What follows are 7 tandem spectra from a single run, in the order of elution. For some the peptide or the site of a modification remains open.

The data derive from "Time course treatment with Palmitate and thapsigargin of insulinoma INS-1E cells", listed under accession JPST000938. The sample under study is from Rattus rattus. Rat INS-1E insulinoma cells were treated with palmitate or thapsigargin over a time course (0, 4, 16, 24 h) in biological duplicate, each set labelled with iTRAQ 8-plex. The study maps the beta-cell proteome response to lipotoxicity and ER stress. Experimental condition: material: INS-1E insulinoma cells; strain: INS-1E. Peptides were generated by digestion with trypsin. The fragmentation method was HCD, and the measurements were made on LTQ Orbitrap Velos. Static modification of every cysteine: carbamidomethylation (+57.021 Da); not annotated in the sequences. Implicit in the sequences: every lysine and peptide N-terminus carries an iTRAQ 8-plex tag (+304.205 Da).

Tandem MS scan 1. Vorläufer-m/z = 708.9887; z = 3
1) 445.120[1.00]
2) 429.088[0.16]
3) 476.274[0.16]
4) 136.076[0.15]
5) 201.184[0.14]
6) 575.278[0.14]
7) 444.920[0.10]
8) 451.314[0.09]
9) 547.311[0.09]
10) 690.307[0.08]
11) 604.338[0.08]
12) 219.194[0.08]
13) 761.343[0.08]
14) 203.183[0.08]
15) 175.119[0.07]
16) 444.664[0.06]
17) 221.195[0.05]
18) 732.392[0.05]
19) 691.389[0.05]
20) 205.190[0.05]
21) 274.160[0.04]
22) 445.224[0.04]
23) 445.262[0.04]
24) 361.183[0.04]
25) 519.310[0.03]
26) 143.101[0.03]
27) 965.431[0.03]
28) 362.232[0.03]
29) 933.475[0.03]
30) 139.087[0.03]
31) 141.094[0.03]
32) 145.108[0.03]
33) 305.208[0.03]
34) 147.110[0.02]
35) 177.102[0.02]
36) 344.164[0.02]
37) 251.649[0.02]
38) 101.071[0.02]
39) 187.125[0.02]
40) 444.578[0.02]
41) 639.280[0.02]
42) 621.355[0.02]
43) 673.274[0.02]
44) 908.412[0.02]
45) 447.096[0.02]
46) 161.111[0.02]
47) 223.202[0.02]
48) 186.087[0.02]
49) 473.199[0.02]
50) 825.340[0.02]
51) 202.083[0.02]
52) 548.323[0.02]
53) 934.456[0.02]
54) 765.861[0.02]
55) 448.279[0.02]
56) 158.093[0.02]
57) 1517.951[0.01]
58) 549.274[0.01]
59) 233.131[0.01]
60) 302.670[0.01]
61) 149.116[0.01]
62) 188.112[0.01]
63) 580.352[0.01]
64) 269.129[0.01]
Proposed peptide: GNAGQSNYGFAN[Deamidated]STM[Oxidation]ER
Conf.: 80%
Also possible: GNAGQSN[Deamidated]YGFANSTM[Oxidation]ER, probability 10%
Precursor neutral mass: 2123.944 Da
Matched peaks, assuming the first:
y1: 175.119
y5: 639.280
y7: 825.340
b1: 362.232
b2: 476.274
b3: 547.311
b4: 604.338
b5: 732.392
b7: 933.475
y1-NH3: 158.093
y5-CH4SO: 575.278
y6-CH4SO: 690.307
y7-CH4SO: 761.343
y8-CH4SO: 908.412
y9-CH4SO: 965.431
a2: 448.279
a3: 519.310
immonium Q: 101.071
immonium Y: 136.076
cleaved tag: 305.208
b3 M+1: 548.323

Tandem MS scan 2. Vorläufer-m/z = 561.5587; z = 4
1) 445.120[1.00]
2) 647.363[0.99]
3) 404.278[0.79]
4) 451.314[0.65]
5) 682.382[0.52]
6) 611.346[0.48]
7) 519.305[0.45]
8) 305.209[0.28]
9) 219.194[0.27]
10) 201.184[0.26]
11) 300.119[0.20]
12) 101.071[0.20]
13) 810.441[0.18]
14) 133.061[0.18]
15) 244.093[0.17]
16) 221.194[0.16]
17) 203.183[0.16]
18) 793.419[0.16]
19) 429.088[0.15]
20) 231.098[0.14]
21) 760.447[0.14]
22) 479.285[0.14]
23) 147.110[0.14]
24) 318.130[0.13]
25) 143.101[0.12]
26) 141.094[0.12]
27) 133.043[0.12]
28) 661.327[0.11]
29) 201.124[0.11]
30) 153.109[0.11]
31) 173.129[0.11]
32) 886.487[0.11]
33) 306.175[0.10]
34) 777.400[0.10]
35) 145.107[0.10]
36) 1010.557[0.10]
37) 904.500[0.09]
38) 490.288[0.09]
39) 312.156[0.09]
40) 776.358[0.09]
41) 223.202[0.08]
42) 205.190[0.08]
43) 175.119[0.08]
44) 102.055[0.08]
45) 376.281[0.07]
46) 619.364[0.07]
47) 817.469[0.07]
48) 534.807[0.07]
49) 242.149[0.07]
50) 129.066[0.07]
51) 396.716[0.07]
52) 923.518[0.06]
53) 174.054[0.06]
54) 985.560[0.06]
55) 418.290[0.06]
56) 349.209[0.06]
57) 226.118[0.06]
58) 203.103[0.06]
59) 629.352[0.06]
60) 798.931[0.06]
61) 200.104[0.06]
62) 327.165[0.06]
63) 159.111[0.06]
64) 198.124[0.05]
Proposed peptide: VN[Deamidated]QIGSVTESLQACK
Conf.: 75%
Also possible: VN[Deamidated]QIGSVTESIQACK, probability 25%
Precursor neutral mass: 2242.206 Da
Matched peaks, assuming the first:
y1: 451.314
y2: 611.346
y2²⁺: 306.175
y3: 682.382
y4: 810.441
y5: 923.518
y6: 1010.557
y12²⁺: 798.931
b1: 404.278
b2: 519.305
b3: 647.363
b4: 760.447
b5: 817.469
b6: 904.500
y4-NH3: 793.419
b3-H2O: 629.352
b6-H2O: 886.487
b7-H2O: 985.560
a1: 376.281
a3: 619.364
int(VT-CO): 173.129
int(QA): 200.104
int(VT): 201.124
int(TE-CO): 203.103
int(TE): 231.098
int(QI): 242.149
int(N[Deamidated]Q): 244.093
int(TES-H2O): 300.119
int(TES): 318.130
immonium Q: 101.071
immonium E: 102.055
immonium C(cam): 133.043
cleaved tag: 305.209

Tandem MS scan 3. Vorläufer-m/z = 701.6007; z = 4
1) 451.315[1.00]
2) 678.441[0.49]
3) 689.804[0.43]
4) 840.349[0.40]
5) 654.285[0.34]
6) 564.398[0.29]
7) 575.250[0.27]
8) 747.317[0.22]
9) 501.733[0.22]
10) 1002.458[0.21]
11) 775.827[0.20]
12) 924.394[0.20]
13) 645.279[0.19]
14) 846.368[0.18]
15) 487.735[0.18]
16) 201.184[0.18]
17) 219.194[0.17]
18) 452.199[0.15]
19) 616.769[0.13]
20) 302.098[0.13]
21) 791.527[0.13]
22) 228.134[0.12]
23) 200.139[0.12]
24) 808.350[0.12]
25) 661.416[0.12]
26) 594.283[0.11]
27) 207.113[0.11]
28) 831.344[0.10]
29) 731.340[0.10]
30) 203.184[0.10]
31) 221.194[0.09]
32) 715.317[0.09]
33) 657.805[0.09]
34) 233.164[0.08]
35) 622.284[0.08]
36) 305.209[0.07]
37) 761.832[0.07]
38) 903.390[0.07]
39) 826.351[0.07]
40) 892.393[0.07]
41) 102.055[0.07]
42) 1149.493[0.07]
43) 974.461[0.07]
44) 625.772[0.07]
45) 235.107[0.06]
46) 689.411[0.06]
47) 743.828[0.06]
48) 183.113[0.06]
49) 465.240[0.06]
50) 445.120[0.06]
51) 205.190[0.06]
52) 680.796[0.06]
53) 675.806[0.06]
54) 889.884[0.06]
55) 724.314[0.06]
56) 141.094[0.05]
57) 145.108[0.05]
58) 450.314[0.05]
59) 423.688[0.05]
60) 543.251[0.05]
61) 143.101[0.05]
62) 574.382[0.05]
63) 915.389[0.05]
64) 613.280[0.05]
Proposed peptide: CEHDGVM[Oxidation]TGAN[Deamidated]GEVSFINIK
Conf.: 90%
Molecular formula: C105[13C]14H191N31[15N]2O40S2; Explained intensity: 75%; Cleavages seen: 18 of 19; Precursor neutral mass: 2802.374 Da; Stretches of unproven order: S15-F16
Matched peaks:
y1: 451.315
y2: 564.398
y3: 678.441
y4: 791.527
b1: 465.240
b2: 594.283
b3: 731.340
b4: 846.368
b4²⁺: 423.688
b5: 903.390
b5²⁺: 452.199
b6: 1002.458
b6²⁺: 501.733
b7: 1149.493
b7²⁺: 575.250
b8²⁺: 625.772
b9²⁺: 654.285
b10²⁺: 689.804
b11²⁺: 747.317
b12²⁺: 775.827
b13²⁺: 840.349
b14²⁺: 889.884
y3-NH3: 661.416
b8-H2O²⁺: 616.769
b9-H2O²⁺: 645.279
b10-H2O²⁺: 680.796
b13-H2O²⁺: 831.344
b15-H2O²⁺: 924.394
a6: 974.461
int(IN-CO): 200.139
int(SF-CO): 207.113
int(IN): 228.134
int(SF): 235.107
int(N[Deamidated]GE): 302.098
immonium E: 102.055
cleaved tag: 305.209

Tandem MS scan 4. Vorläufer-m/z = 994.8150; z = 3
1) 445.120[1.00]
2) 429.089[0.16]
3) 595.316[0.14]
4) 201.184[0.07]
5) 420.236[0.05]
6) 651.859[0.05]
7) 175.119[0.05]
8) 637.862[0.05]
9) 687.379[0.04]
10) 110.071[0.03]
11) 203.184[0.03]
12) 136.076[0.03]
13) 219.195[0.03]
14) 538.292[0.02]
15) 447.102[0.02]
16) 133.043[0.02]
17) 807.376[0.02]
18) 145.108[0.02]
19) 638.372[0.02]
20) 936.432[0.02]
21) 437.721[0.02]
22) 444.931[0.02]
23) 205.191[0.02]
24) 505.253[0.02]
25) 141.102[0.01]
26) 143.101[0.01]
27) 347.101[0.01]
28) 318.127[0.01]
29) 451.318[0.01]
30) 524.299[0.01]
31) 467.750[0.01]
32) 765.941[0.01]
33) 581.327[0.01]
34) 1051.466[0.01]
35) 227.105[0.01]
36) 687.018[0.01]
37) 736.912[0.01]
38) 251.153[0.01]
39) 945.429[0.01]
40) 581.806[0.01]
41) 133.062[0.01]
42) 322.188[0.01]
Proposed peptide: DW[Dioxidation]RPALNLAVLDCADETNSAVCR
Conf.: 80%
Precursor neutral mass: 2981.423 Da
Matched peaks:
y1: 175.119
y4: 505.253
y7: 807.376
y8: 936.432
b1: 420.236
b6²⁺: 538.292
b7²⁺: 595.316
b8²⁺: 651.859
b9²⁺: 687.379
b10²⁺: 736.912
y2-NH3: 318.127
y17-H2O²⁺: 945.429
b4-NH3²⁺: 437.721
int(DCA): 347.101
immonium C(cam): 133.043

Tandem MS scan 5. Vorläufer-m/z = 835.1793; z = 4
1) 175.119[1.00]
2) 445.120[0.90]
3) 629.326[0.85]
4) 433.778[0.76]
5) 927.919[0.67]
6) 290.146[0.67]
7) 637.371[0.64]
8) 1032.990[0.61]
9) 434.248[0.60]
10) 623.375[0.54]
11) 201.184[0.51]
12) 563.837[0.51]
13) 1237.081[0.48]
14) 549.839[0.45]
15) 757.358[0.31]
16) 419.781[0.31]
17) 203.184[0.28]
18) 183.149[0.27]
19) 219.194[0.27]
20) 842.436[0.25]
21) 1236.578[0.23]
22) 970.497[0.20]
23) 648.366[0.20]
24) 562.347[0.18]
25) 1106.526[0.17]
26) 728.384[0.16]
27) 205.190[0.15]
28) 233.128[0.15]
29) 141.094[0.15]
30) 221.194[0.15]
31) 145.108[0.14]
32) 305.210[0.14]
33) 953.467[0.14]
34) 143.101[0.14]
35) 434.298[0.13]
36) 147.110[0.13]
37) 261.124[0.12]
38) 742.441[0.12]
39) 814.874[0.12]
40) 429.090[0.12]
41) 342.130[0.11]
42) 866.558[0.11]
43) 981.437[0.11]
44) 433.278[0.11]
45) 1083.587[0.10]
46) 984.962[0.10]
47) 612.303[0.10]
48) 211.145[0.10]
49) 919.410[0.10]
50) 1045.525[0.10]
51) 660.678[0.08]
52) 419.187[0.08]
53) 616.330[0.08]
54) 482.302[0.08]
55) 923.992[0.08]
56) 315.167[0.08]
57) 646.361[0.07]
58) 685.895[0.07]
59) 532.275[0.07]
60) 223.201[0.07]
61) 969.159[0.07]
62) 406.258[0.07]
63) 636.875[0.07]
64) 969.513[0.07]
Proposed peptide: EKPYFPIPEDCTFIQNVPLEDR + a sodium ion in place of a proton (+21.982 Da) (site open)
Conf.: 90%
Precursor neutral mass: 3336.688 Da
Matched peaks:
y1: 175.119
y2: 290.146
y3: 419.187
y4: 532.275
y5: 629.326
y5²⁺: 315.167
y6: 728.384
y7: 842.436
y8: 970.497
y9: 1083.587
y13²⁺: 814.874
y15²⁺: 927.919
y17²⁺: 1032.990
y18²⁺: 1106.526
y20²⁺: 1236.578
b1: 434.248
b2: 866.558
b2²⁺: 433.778
b3²⁺: 482.302
b4²⁺: 563.837
b5²⁺: 637.371
b6²⁺: 685.895
b7²⁺: 742.441
b10²⁺: 923.992
y5-NH3: 612.303
y8-NH3: 953.467
y15-NH3²⁺: 919.410
b12-H2O²⁺: 1045.525
a1: 406.258
int(PI-CO): 183.149
int(PI): 211.145
int(PY-CO): 233.128
int(PY): 261.124
cleaved tag: 305.210
y20²⁺ M+1: 1237.081

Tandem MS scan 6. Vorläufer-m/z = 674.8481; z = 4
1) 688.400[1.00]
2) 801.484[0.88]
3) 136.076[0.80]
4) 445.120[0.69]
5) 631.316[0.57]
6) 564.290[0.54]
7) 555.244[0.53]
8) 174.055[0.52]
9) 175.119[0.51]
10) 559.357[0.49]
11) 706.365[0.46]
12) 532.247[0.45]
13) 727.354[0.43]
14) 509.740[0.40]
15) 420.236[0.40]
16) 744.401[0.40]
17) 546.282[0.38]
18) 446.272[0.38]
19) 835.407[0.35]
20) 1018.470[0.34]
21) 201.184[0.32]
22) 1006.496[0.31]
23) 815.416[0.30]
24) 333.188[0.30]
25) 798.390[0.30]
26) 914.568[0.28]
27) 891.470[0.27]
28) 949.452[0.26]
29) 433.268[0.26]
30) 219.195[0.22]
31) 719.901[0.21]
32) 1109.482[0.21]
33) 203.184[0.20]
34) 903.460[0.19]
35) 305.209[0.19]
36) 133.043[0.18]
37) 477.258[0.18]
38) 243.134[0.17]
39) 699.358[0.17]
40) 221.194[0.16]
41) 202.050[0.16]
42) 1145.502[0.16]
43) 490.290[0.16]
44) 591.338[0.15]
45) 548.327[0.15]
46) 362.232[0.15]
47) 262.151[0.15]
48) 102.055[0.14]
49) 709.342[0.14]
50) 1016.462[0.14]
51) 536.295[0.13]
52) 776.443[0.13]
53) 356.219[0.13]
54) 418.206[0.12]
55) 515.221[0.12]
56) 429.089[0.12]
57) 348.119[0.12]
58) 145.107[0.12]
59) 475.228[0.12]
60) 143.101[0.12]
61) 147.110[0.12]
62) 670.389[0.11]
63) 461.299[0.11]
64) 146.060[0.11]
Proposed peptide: DGSYAW[Dioxidation]EIKDFLVNQDR
Conf.: 90%
Molecular formula: C106[13C]14H182N30[15N]2O38; Explained intensity: 40%; Cleavages seen: 15 of 16; Precursor neutral mass: 2695.363 Da; Stretches of unproven order: Q15-D16
Matched peaks:
y1: 175.119
y3: 418.206
y4: 532.247
y5: 631.316
y6: 744.401
y7: 891.470
y8: 1006.496
y9²⁺: 719.901
y10²⁺: 776.443
b1: 420.236
b2: 477.258
b3: 564.290
b4: 727.354
b5: 798.390
b6: 1016.462
b7: 1145.502
b10²⁺: 903.460
y4-NH3: 515.221
b3-H2O: 546.282
b4-H2O: 709.342
a3: 536.295
a4: 699.358
immonium E: 102.055
immonium Y: 136.076
cleaved tag: 305.209

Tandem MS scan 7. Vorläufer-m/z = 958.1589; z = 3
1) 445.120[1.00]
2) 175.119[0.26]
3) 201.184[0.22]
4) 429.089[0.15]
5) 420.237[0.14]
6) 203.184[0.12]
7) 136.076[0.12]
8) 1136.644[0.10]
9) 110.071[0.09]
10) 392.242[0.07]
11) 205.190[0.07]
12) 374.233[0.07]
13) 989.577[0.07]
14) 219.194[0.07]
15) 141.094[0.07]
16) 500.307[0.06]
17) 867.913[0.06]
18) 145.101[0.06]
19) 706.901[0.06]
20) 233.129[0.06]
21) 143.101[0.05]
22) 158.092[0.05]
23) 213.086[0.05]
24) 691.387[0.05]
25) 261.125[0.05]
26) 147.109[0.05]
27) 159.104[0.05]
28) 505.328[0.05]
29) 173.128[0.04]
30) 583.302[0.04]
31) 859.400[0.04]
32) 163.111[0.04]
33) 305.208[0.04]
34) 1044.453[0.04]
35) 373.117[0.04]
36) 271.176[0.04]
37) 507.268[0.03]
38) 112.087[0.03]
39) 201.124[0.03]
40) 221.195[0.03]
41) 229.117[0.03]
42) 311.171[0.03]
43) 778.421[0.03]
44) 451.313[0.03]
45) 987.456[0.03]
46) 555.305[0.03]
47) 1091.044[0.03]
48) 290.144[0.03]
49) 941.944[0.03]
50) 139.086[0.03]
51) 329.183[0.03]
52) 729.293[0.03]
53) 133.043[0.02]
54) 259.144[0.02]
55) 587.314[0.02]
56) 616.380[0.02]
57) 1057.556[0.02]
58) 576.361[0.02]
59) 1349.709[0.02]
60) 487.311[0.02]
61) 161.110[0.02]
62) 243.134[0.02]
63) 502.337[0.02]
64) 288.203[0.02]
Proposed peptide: SLADSLDRAECPDFPYLNTLLR isolated at M+2
Conf.: 99%
Molecular formula: C119[13C]7H200N33[15N]O40S; Explained intensity: 28%; Cleavages seen: 11 of 21; Precursor neutral mass: 2871.455 Da (M+2 peak); Stretches of unproven order: L6-D13, P15-L17, T19-L20
Matched peaks:
y1: 175.119
y2: 288.203
y4: 502.337
y5: 616.380
y8: 989.577
y9: 1136.644
b1: 392.242
b2: 505.328
b3: 576.361
b4: 691.387
b5: 778.421
b13²⁺: 867.913
y1-NH3: 158.092
y2-NH3: 271.176
b2-H2O: 487.311
b13-NH3²⁺: 859.400
int(LNT-H2O): 311.171
int(LNT): 329.183
int(CPD): 373.117
immonium R-NH3: 112.087
immonium C(cam): 133.043
immonium Y: 136.076
cleaved tag: 305.208